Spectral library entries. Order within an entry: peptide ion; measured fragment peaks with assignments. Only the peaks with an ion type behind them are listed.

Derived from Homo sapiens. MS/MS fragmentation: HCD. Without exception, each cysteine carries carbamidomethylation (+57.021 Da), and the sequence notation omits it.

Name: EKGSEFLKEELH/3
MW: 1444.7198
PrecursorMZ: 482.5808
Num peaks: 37
110.0720 481 immonium H
120.0813 293 immonium F
156.0772 999 y(1)
240.1348 361 b(2)-18
251.1506 51 y(2)-18
256.0936 136 internal GSE-18
258.1461 67 b(2)
269.1614 262 y(2)
274.1042 107 internal GSE
277.1186 51 internal EF
319.6616 55 y(5)-17^2
328.1748 124 y(5)^2
384.7184 52 y(6)^2
387.1948 54 b(7)-18^2
398.2053 68 y(3)
421.1725 97 internal GSEF
439.5664 72 y(11)^3
458.2512 181 y(7)^2
476.5787 811 parent-18^3
476.9127 816 parent-18^3+i
500.2748 172 internal LKEE
509.2353 141 y(4)-18
513.2316 153 b(5)-18
516.2523 65 b(9)-17^2
522.7734 67 y(8)^2
527.2468 313 y(4)
566.2881 92 y(9)^2
580.2891 52 b(10)-18^2
585.7966 107 y(10)-18^2
594.8004 699 y(10)^2
637.3284 70 y(5)-18
655.3431 447 y(5)
658.8490 51 y(11)^2
660.2977 155 b(6)-18
768.4259 144 y(6)
773.3832 108 b(7)-18
915.4936 79 y(7)
Assignment confidence: very high